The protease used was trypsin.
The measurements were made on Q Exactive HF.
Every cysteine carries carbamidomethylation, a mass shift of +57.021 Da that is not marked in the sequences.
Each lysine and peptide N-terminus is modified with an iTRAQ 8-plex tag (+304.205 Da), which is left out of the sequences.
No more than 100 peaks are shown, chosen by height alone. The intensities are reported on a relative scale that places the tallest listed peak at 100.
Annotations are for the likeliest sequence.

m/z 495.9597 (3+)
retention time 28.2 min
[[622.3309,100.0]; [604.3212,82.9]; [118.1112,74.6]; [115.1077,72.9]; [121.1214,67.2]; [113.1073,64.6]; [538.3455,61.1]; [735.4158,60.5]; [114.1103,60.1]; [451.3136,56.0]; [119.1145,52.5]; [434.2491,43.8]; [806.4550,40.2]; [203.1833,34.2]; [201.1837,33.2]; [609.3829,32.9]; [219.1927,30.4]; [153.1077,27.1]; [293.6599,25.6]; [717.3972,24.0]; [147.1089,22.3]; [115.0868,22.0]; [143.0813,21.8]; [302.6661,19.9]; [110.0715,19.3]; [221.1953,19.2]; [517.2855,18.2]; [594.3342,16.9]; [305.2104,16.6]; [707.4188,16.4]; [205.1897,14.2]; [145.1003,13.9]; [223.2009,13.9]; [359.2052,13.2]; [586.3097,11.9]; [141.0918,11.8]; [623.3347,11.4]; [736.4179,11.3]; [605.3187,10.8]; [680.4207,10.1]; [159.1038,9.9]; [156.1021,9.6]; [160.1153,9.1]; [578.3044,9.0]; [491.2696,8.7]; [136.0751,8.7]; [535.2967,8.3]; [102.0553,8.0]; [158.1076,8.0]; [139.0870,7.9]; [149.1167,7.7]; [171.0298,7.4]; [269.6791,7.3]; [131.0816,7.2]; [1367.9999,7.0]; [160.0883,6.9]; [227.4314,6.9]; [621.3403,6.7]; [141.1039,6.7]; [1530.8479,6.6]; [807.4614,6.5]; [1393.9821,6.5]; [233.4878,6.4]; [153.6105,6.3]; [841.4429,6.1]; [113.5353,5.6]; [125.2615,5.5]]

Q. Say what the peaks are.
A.
y1 451.3136
y2 538.3455
y2^2 269.6791
y3 609.3829
y4 680.4207
b1 434.2491
b2 535.2967
b3 622.3309
b4 735.4158
b5 806.4550
b2-H2O 517.2855
b3-H2O 604.3212
b4-H2O 717.3972
a3 594.3342
a4 707.4188
internal AA-CO 115.0868
internal AA 143.0813
imm. E 102.0553
cleaved tag 305.2104
tag reporter 113.1073
tag reporter 114.1103
tag reporter 115.1077
tag reporter 118.1112
tag reporter 119.1145
tag reporter 121.1214
b3-H2O+i 605.3187
b3+i 623.3347
b4+i 736.4179
b5+i 807.4614

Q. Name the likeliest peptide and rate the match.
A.
1) ETSLAAASK | secure

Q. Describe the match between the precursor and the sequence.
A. The theoretical value, m/z 495.9626, yields a relative error of -5.9 ppm.

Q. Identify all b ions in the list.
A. b1, b2, b3, b4 and b5.

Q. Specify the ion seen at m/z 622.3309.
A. The peak at m/z 622.3309 is the ion b3, which here means the first 3 residues (ETS), charge 1+.